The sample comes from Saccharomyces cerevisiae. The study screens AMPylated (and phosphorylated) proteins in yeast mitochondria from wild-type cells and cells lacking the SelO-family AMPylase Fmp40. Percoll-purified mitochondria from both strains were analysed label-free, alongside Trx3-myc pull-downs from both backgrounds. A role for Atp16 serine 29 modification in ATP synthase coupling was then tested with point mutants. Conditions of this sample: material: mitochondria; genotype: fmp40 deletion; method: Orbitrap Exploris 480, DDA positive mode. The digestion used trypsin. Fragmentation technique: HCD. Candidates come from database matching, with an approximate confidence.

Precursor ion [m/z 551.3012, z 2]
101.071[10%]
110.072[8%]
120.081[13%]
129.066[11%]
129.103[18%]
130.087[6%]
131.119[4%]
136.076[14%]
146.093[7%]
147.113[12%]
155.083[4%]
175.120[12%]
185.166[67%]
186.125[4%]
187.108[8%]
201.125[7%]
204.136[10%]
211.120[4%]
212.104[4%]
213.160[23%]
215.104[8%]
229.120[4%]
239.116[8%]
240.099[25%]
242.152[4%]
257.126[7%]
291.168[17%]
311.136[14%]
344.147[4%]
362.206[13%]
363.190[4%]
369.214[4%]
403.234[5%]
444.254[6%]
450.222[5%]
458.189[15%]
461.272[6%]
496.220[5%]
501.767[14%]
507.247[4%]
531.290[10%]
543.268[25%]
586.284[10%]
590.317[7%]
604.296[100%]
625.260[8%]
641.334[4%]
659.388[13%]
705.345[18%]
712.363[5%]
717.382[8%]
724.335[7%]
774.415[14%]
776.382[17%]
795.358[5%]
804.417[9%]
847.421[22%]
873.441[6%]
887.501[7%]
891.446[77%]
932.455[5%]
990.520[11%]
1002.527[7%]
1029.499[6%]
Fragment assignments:
101.071,imm(Q)
175.120,y1
187.108,a2
215.104,b2
403.234,y3
444.254,y7++
501.767,y8++
531.290,y4
659.388,y5
774.415,y6
887.501,y7
1002.527,y8
Plausible peptides: {"VDLDKQLDR": 0.90}
Mods: none | Molecular formula: C46H80N14O17 | Theoretical neutral mass: 1100.5826 Da | Explained intensity: 14% | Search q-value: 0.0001 | Protein match: Small ribosomal subunit protein bS6m (MRP17, P28778) | Protein positions: 99-107 | Species: Saccharomyces cerevisiae | Measured neutral mass: 1100.588 Da